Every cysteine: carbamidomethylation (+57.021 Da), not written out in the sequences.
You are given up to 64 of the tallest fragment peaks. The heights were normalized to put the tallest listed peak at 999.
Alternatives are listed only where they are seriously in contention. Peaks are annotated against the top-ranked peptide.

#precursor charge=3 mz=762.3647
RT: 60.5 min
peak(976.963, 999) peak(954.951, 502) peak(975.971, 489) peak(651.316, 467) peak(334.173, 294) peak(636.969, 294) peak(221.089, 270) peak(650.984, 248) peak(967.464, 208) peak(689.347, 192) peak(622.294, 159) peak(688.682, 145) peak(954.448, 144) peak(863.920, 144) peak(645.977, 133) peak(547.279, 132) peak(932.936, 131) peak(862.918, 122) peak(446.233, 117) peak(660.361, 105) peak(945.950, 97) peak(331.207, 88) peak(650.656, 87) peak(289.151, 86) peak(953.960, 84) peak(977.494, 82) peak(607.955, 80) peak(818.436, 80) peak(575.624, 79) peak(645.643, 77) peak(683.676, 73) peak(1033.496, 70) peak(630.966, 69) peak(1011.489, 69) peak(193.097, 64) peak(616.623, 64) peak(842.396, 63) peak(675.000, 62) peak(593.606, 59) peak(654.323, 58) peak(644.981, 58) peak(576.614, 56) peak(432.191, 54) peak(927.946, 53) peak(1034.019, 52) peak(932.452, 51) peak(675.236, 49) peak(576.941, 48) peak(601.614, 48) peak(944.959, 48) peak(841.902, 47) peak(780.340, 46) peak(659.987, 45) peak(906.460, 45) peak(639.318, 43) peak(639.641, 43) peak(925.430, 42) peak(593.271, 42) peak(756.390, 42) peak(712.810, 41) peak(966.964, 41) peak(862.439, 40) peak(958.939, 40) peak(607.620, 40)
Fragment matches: none made
Putative IDs: unassigned
Measured neutral mass: 2284.072 Da

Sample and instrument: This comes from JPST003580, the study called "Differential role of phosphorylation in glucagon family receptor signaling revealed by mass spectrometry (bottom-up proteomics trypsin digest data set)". Sample: Homo sapiens. Conditions of this sample: strain: FreeStyle 293-F; material: cells; treatment: vehicle (DMSO); time: 10 min. The digesting enzyme was trypsin.